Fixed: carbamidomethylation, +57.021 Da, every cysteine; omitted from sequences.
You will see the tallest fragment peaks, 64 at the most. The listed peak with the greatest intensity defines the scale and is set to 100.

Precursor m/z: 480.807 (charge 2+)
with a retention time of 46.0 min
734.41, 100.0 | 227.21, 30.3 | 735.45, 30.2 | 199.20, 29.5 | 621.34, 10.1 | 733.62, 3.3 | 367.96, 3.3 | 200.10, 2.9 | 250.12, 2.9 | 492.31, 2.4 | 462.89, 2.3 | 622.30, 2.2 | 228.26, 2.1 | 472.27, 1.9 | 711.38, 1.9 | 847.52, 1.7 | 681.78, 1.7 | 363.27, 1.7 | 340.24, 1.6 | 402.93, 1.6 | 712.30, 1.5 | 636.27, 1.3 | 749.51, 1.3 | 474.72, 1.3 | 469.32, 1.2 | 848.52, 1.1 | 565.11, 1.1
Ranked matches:
* IIIEELPK(+6.02) - 0.99
Modifications: a heavy SILAC label on K8
Molecular formula: C39[13C]6H79N9O13
Explained intensity: 89%
Bond coverage: 5 of 7
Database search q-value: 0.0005
Measured neutral mass: 959.599 Da
Order taken from the database: P7-K8
Explained peaks:
a_2+	199.20
b_2+	227.21
y_2+	250.12
y_3+	363.27
y_6++	367.96
b_4+	469.32
y_4+	492.31
y_5+	621.34
y_5+ 13C	622.30
b_6+	711.38
y_6+	734.41
y_6+ 13C	735.45

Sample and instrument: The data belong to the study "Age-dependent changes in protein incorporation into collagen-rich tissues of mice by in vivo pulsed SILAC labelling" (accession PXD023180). Sample organism: Mus musculus. Recorded for this sample: treatment: pulsed SILAC heavy lysine diet. Enzyme: trypsin. Fragmentation = CID. Fragments were measured at unit resolution, so match them within 0.5 m/z.